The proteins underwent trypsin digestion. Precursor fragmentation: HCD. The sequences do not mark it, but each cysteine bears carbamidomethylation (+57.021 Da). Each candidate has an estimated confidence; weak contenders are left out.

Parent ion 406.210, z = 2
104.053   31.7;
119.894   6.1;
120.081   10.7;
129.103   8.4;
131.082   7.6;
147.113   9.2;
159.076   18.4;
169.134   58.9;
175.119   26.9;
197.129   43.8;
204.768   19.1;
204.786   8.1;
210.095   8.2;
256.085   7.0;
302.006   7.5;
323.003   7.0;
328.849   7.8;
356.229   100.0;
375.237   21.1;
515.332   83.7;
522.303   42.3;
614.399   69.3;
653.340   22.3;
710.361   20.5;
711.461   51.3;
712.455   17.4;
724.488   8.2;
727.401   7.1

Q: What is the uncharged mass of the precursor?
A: 810.405 Da = 2 × (m/z − 1.00728).

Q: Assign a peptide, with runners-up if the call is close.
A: TGMFSIR (99%)

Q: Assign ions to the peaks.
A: 522.303 y4; 104.053 imm. M; 175.119 y1; 653.340 y5; 375.237 y3; 710.361 y6; 159.076 b2; 120.081 imm. F; 131.082 a2

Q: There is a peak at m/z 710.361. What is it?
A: m/z 710.361, ion y6, the last 6 residues (GMFSIR), charge 1+.